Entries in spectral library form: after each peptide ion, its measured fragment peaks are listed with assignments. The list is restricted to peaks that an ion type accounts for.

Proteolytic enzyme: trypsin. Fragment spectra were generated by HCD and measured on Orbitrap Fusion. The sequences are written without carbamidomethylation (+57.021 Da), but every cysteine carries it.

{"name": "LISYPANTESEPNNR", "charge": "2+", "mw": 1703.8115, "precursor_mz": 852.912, "masses": [141.102,169.097,175.118,183.112,199.180,201.122,212.103,223.107,227.175,251.102,283.139,296.196,314.207,384.187,500.257,605.774,614.781,716.330,946.422,1060.463,1131.503,1211.527,1228.553,1478.648], "heights": [7,7,18,6,43,7,6,18,29,5,8,34,23,6,30,8,18,14,18,17,17,10,100,24], "ion": ["internal PA-CO","internal PA","y_1","internal IS-H2O","a_2","internal IS","internal PN","internal SY-CO","b_2","internal SY","internal PAN","b_3-H2O","b_3","internal PANT","y_4","y_11-H2O++","y_11++","y_6","y_8","y_9","y_10","y_11-NH3","y_11","y_13"]}
Chance of being right: 99%

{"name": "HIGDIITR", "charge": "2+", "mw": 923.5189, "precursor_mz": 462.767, "masses": [110.071,175.119,223.155,251.150,259.140,286.140,389.251,502.335,674.383,787.467], "heights": [90,31,100,45,7,12,7,30,90,40], "ion": ["imm. H","y_1","a_2","b_2","y_2-NH3","internal IGD","y_3","y_4","y_6","y_7"]}
Chance of being right: 95%